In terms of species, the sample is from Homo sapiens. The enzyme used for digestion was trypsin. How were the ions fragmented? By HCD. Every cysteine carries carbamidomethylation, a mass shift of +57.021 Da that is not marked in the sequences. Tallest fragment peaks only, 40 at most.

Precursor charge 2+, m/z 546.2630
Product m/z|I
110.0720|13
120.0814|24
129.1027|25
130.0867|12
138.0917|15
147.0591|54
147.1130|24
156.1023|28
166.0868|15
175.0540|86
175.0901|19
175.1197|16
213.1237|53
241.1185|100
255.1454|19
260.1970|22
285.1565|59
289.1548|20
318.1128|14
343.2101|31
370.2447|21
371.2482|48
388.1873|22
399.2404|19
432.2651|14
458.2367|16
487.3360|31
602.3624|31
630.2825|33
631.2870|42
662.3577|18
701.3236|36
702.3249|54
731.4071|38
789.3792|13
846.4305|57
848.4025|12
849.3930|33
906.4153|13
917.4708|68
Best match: (carb)-MADEDALRK, confident
Mods: carbamylation on the N-terminus | Formula: C43H74N14O17S | Error: +3.4 ppm | Explained intensity: 34% | Backbone bonds with an ion: 6 of 8 | Protein: E3 ubiquitin-protein ligase BRE1A (RNF20, Q5VTR2) | Protein positions: 695-703 | Residues whose order the peaks leave open: A6-R8
Matched peaks: 147.11 = y1, 487.34 = y4, 602.36 = y5, 731.41 = y6, 846.43 = y7, 917.47 = y8, 175.05 = b1, 129.10 = y1-H2O, 130.09 = y1-NH3, 147.06 = a1